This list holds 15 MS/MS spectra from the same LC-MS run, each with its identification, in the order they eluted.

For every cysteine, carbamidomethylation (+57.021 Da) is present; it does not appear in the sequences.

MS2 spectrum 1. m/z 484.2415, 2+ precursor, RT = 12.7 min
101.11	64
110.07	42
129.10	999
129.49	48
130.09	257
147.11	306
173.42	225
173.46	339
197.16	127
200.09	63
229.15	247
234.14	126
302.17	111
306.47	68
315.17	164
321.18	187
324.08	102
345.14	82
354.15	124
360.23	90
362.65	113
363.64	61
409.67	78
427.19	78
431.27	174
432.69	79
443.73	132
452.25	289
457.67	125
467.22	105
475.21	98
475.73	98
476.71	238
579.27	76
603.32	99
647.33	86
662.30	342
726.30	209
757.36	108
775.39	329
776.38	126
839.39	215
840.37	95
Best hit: KLM[Oxidation]EESSK
Reliability: high, 99%
Alternative assignments: none
PTMs: oxidation on M3; Mass error: -0.8 ppm; Cleavages seen: 5 of 7; Protein's organism: Fusobacterium nucleatum
Interpreted peaks: a1 at 101.11, y1-H2O at 129.10, y1-NH3 at 130.09, y1 at 147.11, y2 at 234.14, y3 at 321.18, precursor-CH4SO++ at 452.25, precursor-NH3++ at 475.73, y6-CH4SO at 662.30, y6 at 726.30, y7-CH4SO at 775.39, y7 at 839.39

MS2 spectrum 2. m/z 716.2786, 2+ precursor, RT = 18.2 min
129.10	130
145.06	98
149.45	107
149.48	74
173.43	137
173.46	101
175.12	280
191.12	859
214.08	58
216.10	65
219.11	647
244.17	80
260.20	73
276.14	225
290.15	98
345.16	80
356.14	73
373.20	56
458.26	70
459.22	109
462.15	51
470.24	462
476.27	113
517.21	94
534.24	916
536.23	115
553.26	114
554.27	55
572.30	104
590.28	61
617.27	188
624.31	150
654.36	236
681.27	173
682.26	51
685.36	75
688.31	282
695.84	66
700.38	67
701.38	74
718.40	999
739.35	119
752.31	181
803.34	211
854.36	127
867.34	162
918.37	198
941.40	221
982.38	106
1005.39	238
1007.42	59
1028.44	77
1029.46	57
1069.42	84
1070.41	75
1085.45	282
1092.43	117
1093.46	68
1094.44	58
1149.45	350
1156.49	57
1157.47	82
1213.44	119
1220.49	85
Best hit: FAGSSDDAM[Oxidation]PM[Oxidation]DR
Reliability: high, 99%
Alternative assignments: none
PTMs: oxidation on M9 and oxidation on M11; Mass error: -1.1 ppm; Cleavages seen: 9 of 12; Protein's organism: Fusobacterium nucleatum
Interpreted peaks: y1 at 175.12, a2 at 191.12, internal AGS at 216.10, b2 at 219.11, b3 at 276.14, y2 at 290.15, b4-H2O at 345.16, y4-CH4SO at 470.24, y4-NH3 at 517.21, y4 at 534.24, y5-CH4SO at 617.27, y5 at 681.27, y6-CH4SO at 688.31, y6 at 752.31, y7-CH4SO at 803.34, y7 at 867.34, y8-CH4SO at 918.37, y8 at 982.38, y10-CH4SO at 1092.43, y11-CH4SO at 1149.45, y11 at 1213.44, y12-CH4SO at 1220.49

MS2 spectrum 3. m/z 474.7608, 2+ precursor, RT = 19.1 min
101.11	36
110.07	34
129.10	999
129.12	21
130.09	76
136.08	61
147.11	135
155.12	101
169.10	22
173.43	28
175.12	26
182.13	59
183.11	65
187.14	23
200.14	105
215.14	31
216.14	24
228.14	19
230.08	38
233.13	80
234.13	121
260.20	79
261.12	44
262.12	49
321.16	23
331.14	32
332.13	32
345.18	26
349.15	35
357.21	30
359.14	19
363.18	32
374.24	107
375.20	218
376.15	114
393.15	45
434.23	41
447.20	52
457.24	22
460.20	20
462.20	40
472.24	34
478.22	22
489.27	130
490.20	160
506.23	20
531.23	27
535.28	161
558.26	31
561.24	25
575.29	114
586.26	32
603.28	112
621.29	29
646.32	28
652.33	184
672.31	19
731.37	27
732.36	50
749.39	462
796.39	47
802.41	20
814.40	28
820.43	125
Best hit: KAPYDNLK
Reliability: high, 99%
Alternative assignments: none
PTMs: none; Mass error: -0.6 ppm; Cleavages seen: 7 of 7; Protein's organism: Fusobacterium nucleatum
Interpreted peaks: a1 at 101.11, y1-H2O at 129.10, y1-NH3 at 130.09, immonium Y at 136.08, y1 at 147.11, internal AP at 169.10, b2-H2O at 182.13, b2-NH3 at 183.11, b2 at 200.14, internal NL at 228.14, internal DN at 230.08, internal PY-CO at 233.13, y2 at 260.20, internal PY at 261.12, y3-NH3 at 357.21, y3 at 374.24, y6++ at 375.20, internal PYD at 376.15, y4-NH3 at 472.24, y4 at 489.27, internal PYDN at 490.20, internal YDNL at 506.23, b5-NH3 at 558.26, b5 at 575.29, internal PYDNL at 603.28, y5 at 652.33, b6-NH3 at 672.31, y6-H2O at 731.37, y6-NH3 at 732.36, y6 at 749.39, b7 at 802.41, y7 at 820.43

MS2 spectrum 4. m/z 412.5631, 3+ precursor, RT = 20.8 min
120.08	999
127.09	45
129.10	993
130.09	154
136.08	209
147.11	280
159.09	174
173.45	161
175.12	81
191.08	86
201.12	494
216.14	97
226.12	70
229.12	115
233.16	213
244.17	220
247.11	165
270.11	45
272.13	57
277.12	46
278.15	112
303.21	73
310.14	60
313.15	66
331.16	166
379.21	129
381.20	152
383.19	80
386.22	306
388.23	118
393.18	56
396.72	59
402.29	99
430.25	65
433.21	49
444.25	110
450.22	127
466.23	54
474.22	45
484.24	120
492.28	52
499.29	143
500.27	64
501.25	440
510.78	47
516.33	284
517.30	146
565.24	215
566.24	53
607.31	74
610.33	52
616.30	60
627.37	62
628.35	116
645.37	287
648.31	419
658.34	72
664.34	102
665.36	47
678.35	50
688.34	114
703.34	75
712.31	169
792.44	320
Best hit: SKDIFENVRK
Reliability: high, 99%
Alternative assignments: none
PTMs: none; Mass error: +0.4 ppm; Cleavages seen: 8 of 9; Protein's organism: Fusobacterium nucleatum
Interpreted peaks: immonium F at 120.08, y1-H2O at 129.10, y1-NH3 at 130.09, y1 at 147.11, b2 at 216.14, y2 at 303.21, b3-H2O at 313.15, b3 at 331.16, y6++ at 396.72, y3 at 402.29, b4 at 444.25, y8++ at 510.78, y4 at 516.33, y5-NH3 at 628.35, y5 at 645.37, b6-NH3 at 703.34, y6 at 792.44

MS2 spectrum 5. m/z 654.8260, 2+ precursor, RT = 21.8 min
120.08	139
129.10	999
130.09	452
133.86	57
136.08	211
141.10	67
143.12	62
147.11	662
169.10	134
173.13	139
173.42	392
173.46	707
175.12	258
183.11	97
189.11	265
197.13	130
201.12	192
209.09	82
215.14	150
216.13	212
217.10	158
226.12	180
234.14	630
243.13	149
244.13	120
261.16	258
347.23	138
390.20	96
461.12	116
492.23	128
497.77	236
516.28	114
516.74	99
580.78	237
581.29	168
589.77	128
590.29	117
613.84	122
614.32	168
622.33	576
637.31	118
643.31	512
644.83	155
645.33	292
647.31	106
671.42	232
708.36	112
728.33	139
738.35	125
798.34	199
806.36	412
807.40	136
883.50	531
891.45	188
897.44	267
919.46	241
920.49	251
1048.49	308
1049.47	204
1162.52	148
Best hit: RIEEDYLENK
Reliability: high, 98%
Alternative assignments: none
PTMs: none; Mass error: +1.3 ppm; Cleavages seen: 5 of 9; Protein's organism: Fusobacterium nucleatum
Interpreted peaks: y1-H2O at 129.10, y1-NH3 at 130.09, immonium Y at 136.08, y1 at 147.11, y2-NH3 at 244.13, y2 at 261.16, y3 at 390.20, b5 at 643.31, b6 at 806.36, a7 at 891.45, b7 at 919.46, b8 at 1048.49, b9 at 1162.52

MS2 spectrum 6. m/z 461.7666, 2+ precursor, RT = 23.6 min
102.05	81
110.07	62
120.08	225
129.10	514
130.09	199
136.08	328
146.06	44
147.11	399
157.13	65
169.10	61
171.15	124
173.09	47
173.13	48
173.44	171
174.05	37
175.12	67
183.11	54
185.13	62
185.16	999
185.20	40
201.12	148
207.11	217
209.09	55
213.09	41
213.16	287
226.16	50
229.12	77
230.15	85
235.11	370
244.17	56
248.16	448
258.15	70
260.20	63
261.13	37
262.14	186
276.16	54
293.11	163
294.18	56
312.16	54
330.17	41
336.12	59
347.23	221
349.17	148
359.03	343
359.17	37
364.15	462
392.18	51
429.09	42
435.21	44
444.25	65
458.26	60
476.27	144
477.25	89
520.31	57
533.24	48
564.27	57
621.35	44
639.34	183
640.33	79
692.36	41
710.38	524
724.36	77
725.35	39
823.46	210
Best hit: VLAYEVTK
Reliability: high, 99%
Alternative assignments: none
PTMs: none; Mass error: +1.6 ppm; Cleavages seen: 7 of 7; Protein's organism: Fusobacterium nucleatum
Interpreted peaks: immonium E at 102.05, y1-H2O at 129.10, y1-NH3 at 130.09, immonium Y at 136.08, y1 at 147.11, internal LA-CO at 157.13, internal VT-CO at 173.13, internal VT-H2O at 183.11, internal LA at 185.13, a2 at 185.16, internal VT at 201.12, internal AY-CO at 207.11, b2 at 213.16, internal EV at 229.12, y2-H2O at 230.15, internal AY at 235.11, y2 at 248.16, internal YE at 293.11, internal EVT-H2O at 312.16, internal EVT at 330.17, y3 at 347.23, internal AYE at 364.15, internal YEV at 392.18, y4-H2O at 458.26, y4 at 476.27, y5 at 639.34, y6-H2O at 692.36, y6 at 710.38, y7 at 823.46

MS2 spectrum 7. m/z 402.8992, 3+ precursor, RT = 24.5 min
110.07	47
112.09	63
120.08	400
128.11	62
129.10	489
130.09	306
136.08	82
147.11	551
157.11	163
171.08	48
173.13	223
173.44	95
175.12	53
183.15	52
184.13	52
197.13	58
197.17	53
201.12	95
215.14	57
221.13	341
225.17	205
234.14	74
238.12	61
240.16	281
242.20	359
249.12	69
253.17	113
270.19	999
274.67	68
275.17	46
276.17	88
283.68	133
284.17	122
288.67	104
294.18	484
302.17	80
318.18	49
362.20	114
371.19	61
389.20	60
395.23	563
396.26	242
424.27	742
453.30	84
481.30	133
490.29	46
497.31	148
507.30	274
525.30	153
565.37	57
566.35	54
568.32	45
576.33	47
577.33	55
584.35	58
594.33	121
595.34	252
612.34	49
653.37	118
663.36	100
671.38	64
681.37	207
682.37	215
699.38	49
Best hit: RLPGTSSITFK
Reliability: high, 99%
Alternative assignments: none
PTMs: none; Mass error: -0.9 ppm; Cleavages seen: 9 of 10; Protein's organism: Fusobacterium nucleatum
Interpreted peaks: immonium R-NH3 at 112.09, immonium F at 120.08, y1-H2O at 129.10, y1-NH3 at 130.09, y1 at 147.11, internal SI-CO at 173.13, b3-H2O++ at 175.12, b3++ at 184.13, internal IT-H2O at 197.13, internal SI at 201.12, internal IT at 215.14, internal TF-CO at 221.13, a2 at 242.20, internal TF at 249.12, b2-NH3 at 253.17, b2 at 270.19, y2-H2O at 276.17, y2 at 294.18, internal SIT at 302.17, internal TSSI at 389.20, y3 at 395.23, b4 at 424.27, b5-H2O at 507.30, y5-H2O at 577.33, a6 at 584.35, b6-H2O at 594.33, y5 at 595.34, b6 at 612.34, a7 at 671.38, b7-H2O at 681.37, y6 at 682.37, b7 at 699.38

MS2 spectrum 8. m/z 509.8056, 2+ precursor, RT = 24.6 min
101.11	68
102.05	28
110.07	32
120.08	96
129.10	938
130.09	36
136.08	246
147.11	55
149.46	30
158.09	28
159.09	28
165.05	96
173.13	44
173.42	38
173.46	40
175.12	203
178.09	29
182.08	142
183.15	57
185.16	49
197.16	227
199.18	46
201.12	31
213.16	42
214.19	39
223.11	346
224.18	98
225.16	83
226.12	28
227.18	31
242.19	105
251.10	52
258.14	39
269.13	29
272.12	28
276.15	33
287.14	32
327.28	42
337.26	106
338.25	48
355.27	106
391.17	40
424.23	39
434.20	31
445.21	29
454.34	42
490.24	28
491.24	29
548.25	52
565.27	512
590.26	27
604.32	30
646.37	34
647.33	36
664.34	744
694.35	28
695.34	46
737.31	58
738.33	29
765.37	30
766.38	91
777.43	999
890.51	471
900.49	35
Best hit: KLIVGGFER
Reliability: high, 99%
Alternative assignments: none
PTMs: none; Mass error: -0.5 ppm; Cleavages seen: 5 of 8; Protein's organism: Fusobacterium nucleatum
Interpreted peaks: a1 at 101.11, immonium E at 102.05, immonium F at 120.08, y1-NH3 at 158.09, y1 at 175.12, internal IV-CO at 185.16, internal LI-CO at 199.18, internal IV at 213.16, a2 at 214.19, b2-H2O at 224.18, b2-NH3 at 225.16, internal LI at 227.18, b2 at 242.19, y2-NH3 at 287.14, a3 at 327.28, b3-H2O at 337.26, b3 at 355.27, y3-NH3 at 434.20, b4 at 454.34, y4-H2O at 490.24, y5-NH3 at 548.25, y5 at 565.27, y6 at 664.34, y7 at 777.43, y8 at 890.51

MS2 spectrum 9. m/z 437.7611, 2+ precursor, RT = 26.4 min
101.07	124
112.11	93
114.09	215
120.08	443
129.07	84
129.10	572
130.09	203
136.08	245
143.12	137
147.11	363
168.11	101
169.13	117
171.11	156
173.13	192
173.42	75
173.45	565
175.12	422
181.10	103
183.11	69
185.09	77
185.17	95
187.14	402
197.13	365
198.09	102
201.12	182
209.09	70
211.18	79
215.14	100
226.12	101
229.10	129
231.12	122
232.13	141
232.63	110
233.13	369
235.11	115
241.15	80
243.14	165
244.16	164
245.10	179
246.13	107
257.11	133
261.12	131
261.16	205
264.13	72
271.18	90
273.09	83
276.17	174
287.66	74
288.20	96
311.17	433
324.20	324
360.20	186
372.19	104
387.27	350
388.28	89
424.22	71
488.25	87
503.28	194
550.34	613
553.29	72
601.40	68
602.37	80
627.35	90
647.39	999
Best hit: AGVPYVIR
Reliability: high, 99%
Alternative assignments: none
PTMs: none; Mass error: +0.5 ppm; Cleavages seen: 6 of 7; Protein's organism: Fusobacterium nucleatum
Interpreted peaks: a2 at 101.07, b2 at 129.07, immonium Y at 136.08, y1 at 175.12, y2-NH3 at 271.18, y2 at 288.20, y5++ at 324.20, y3 at 387.27, b5 at 488.25, y4 at 550.34, y5 at 647.39

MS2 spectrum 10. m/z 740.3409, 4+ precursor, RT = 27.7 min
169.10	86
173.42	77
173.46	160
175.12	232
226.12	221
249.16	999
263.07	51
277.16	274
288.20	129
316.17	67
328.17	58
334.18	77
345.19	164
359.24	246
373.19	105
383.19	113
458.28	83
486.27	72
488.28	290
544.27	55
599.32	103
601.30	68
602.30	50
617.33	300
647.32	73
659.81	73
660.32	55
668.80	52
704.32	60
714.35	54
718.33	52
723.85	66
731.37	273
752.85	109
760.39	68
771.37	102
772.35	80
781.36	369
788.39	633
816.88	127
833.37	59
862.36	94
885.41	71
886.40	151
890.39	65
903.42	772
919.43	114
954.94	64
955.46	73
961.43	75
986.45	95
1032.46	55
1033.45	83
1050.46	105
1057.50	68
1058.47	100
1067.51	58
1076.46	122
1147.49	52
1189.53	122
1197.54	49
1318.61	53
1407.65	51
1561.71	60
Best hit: YLGPAFIDVHTHGADGADAM[Oxidation]DGNEEALR
Reliability: fairly high, 90%
Alternative assignments: none
PTMs: oxidation on M20; Mass error: +3.2 ppm; Cleavages seen: 12 of 27; Protein's organism: Fusobacterium nucleatum
Interpreted peaks: internal PA at 169.10, y1 at 175.12, internal GPA at 226.12, a2 at 249.16, internal M[Oxidation]D at 263.07, b2 at 277.16, y2 at 288.20, b3-H2O at 316.17, b3 at 334.18, y3 at 359.24, internal GPAF at 373.19, y4 at 488.28, y5-H2O at 599.32, y5 at 617.33, y6-NH3 at 714.35, y6 at 731.37, y7-NH3 at 771.37, y7 at 788.39, y8-H2O at 885.41, y8 at 903.42, b18++ at 919.43, b19++ at 954.94, y9-CH4SO at 986.45, y9 at 1050.46, y10-CH4SO at 1057.50

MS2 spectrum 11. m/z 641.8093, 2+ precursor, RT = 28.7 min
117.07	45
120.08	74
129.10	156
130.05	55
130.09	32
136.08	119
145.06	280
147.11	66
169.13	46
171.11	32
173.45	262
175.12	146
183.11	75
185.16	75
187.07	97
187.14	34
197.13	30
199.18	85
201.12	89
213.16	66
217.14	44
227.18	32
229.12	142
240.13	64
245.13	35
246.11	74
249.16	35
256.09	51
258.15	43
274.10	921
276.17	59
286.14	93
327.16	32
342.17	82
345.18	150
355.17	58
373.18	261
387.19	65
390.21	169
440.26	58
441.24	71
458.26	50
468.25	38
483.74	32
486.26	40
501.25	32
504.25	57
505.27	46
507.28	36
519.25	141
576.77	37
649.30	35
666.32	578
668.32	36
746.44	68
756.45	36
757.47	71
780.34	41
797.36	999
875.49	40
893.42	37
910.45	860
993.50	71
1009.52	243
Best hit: SGEVLMFENTR
Reliability: high, 99%
Alternative assignments: none
PTMs: none; Mass error: +1.3 ppm; Cleavages seen: 9 of 10; Protein's organism: Fusobacterium nucleatum
Interpreted peaks: a2 at 117.07, immonium F at 120.08, b2 at 145.06, y1 at 175.12, internal VL-CO at 185.16, internal GE at 187.07, internal EV-CO at 201.12, internal VL at 213.16, internal LM-CO at 217.14, internal EV at 229.12, internal LM at 245.13, a3 at 246.11, b3-H2O at 256.09, b3 at 274.10, y2 at 276.17, internal GEV at 286.14, a4 at 345.18, b4-H2O at 355.17, b4 at 373.18, y3 at 390.21, a5 at 458.26, b5-H2O at 468.25, b5 at 486.26, y4-H2O at 501.25, y8++ at 505.27, y4 at 519.25, y5-NH3 at 649.30, y5 at 666.32, y6-NH3 at 780.34, y6 at 797.36, b8 at 893.42, y7 at 910.45, y8 at 1009.52

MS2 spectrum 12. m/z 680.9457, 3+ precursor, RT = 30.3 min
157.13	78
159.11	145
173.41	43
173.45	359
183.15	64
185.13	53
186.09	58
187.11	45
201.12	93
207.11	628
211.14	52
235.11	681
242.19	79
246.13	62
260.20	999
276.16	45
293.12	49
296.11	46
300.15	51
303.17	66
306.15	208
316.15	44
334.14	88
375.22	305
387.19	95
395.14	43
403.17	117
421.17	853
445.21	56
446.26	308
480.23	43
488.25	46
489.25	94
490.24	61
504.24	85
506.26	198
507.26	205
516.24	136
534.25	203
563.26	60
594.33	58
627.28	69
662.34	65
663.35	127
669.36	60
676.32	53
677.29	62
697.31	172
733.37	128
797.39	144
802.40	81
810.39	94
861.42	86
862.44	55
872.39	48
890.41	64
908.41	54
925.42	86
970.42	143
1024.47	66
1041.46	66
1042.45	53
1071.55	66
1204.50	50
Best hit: FDDEGICYACLYEEEK
Reliability: fairly high, 90%
Alternative assignments: none
PTMs: only the fixed ones; Mass error: +1.2 ppm; Cleavages seen: 5 of 15; Protein's organism: Fusobacterium nucleatum
Interpreted peaks: a2 at 235.11, y2 at 276.16, y3-H2O at 387.19, y5 at 697.31, y6 at 810.39, y7 at 970.42, y8 at 1041.46

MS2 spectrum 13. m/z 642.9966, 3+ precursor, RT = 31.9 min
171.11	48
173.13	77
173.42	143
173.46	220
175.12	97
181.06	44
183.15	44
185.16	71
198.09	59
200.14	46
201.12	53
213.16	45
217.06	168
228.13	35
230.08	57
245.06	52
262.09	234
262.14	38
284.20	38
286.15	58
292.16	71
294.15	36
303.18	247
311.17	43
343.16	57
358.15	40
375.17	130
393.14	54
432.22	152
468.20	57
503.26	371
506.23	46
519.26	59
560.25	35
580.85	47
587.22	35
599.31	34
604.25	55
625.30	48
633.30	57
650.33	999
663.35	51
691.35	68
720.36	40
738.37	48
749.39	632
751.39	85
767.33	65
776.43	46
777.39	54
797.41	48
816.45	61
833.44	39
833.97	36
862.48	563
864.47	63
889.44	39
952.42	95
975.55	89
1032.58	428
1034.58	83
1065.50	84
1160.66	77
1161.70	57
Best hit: M[Oxidation]NLNDYKGILVFAEQR
Reliability: high, 99%
Alternative assignments: none
PTMs: oxidation on M1; Mass error: +0.5 ppm; Cleavages seen: 12 of 15; Protein's organism: Fusobacterium nucleatum
Interpreted peaks: internal GI at 171.11, y1 at 175.12, internal LV-CO at 185.16, b2-CH4SO at 198.09, internal NL-CO at 200.14, internal LV at 213.16, internal NL at 228.13, internal ND at 230.08, b2-NH3 at 245.06, b2 at 262.09, internal GIL at 284.20, y2-NH3 at 286.15, internal YK at 292.16, y2 at 303.18, internal LND at 343.16, b3-NH3 at 358.15, b3 at 375.17, internal NDY at 393.14, y3 at 432.22, b8-NH3++ at 468.20, y4 at 503.26, y10++ at 580.85, y5-NH3 at 633.30, y5 at 650.33, y6 at 749.39, y7 at 862.48, b8 at 952.42, y8 at 975.55, y9 at 1032.58, b9 at 1065.50, y10 at 1160.66

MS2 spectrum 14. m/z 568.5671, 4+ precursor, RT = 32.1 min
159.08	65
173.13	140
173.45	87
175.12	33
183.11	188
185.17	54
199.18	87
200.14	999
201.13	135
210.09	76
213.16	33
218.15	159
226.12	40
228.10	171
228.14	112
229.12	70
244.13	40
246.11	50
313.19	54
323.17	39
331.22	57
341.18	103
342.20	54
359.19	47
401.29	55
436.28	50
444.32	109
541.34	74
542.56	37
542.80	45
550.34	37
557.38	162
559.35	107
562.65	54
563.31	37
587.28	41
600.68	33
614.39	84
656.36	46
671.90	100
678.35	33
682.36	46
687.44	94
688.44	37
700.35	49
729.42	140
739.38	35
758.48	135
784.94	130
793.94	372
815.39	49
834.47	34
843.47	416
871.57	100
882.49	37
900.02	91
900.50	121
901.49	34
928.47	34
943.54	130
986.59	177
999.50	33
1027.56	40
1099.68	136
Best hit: NIGTSLVEDDKLDLAKDLLAK
Reliability: high, 99%
Alternative assignments: none
PTMs: none; Mass error: +1.0 ppm; Cleavages seen: 16 of 20; Protein's organism: Fusobacterium nucleatum
Interpreted peaks: internal GT at 159.08, internal LV-CO at 185.17, a2 at 200.14, y2-NH3 at 201.13, internal LV at 213.16, y2 at 218.15, internal GTS-H2O at 228.10, b2 at 228.14, internal VE at 229.12, internal DK at 244.13, internal GTS at 246.11, internal IGTS at 359.19, y8++ at 436.28, y4 at 444.32, y5-H2O at 541.34, y10++ at 550.34, y5 at 559.35, y15+++ at 562.65, y11++ at 614.39, y12++ at 671.90, y6 at 687.44, y13++ at 729.42, y7 at 758.48, y14-H2O++ at 784.94, y14++ at 793.94, y15-H2O++ at 834.47, y15++ at 843.47, y8 at 871.57, y16++ at 900.02, y17++ at 943.54, y9 at 986.59, b19++ at 1027.56, y10 at 1099.68

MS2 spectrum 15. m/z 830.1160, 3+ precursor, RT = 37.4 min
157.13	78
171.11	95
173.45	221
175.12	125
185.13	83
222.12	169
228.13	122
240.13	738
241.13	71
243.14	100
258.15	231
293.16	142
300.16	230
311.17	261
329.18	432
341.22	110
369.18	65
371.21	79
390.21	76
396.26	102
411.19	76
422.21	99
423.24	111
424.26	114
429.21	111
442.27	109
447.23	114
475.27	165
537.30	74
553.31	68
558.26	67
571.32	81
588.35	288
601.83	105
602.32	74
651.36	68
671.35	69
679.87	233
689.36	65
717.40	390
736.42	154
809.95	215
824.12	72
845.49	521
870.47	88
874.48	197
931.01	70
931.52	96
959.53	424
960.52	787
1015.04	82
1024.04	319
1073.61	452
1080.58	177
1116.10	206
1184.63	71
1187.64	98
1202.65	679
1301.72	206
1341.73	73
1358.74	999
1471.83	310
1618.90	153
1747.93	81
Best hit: EKALEGLEFLGVELDKEINSVR
Reliability: high, 99%
Alternative assignments: none
PTMs: none; Mass error: +1.6 ppm; Cleavages seen: 18 of 21; Protein's organism: Fusobacterium nucleatum
Interpreted peaks: internal AL-CO at 157.13, internal GL at 171.11, y1 at 175.12, internal AL at 185.13, internal IN at 228.13, b2-H2O at 240.13, internal LE at 243.14, b2 at 258.15, internal LEG at 300.16, b3-H2O at 311.17, b3 at 329.18, b7++ at 371.21, internal LEF at 390.21, y7++ at 423.24, b4-H2O at 424.26, b4 at 442.27, internal GLEF at 447.23, y4 at 475.27, y9++ at 537.30, b5-H2O at 553.31, b5 at 571.32, y5 at 588.35, y10++ at 601.83, y11++ at 651.36, y12-NH3++ at 671.35, y12++ at 679.87, y6 at 717.40, y13++ at 736.42, y14++ at 809.95, precursor-H2O+++ at 824.12, y7 at 845.49, b8 at 870.47, y15++ at 874.48, y16++ at 931.01, y16++ iso1 at 931.52, y17++ at 959.53, y8 at 960.52, y18-H2O++ at 1015.04, y18++ at 1024.04, y9 at 1073.61, y19++ at 1080.58, y20++ at 1116.10, y10-H2O at 1184.63, b11 at 1187.64, y10 at 1202.65, y11 at 1301.72, y12-NH3 at 1341.73, y12 at 1358.74, y13 at 1471.83, y14 at 1618.90, y15 at 1747.93

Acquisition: Source species: Fusobacterium nucleatum subsp. nucleatum ATCC 23726. Recorded for this sample: strain: ATCC 23726. Proteins were cut into peptides with trypsin. Precursors were fragmented using HCD; instrument: Orbitrap Fusion.